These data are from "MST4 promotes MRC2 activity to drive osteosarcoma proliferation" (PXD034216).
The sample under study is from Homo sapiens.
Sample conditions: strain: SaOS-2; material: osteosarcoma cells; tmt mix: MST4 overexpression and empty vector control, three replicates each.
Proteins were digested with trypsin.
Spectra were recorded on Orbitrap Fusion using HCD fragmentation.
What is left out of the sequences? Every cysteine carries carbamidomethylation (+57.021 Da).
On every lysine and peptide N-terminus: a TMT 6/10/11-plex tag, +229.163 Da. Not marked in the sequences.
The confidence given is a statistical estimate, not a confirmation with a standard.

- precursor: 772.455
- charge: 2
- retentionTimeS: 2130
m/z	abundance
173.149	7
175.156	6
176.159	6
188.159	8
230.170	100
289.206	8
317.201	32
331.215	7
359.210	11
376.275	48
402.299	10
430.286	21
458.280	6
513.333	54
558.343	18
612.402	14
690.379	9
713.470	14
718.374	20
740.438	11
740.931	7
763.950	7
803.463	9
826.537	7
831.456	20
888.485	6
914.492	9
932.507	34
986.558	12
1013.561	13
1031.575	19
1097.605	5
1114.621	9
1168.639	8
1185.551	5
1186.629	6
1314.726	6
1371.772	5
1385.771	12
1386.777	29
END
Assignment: SIQCLTVHK (99%)
Modified residues: only the fixed ones
Explained intensity: 74%
Backbone bonds with an ion: 8 of 8
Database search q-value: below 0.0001
Taxon: Homo sapiens
Residues the ladder does not order: none
What each peak is: tag ion = 230.170, a1 = 289.206, b1 = 317.201, y1 = 376.275, b2 = 430.286, y2 = 513.333, b3 = 558.343, y3 = 612.402, a4 = 690.379, b4 = 718.374, a5 = 803.463, y5 = 826.537, b5 = 831.456, b6-H2O = 914.492, b6 = 932.507, y6 = 986.558, b7-H2O = 1013.561, b7 = 1031.575, y7-NH3 = 1097.605, y7 = 1114.621, b8 = 1168.639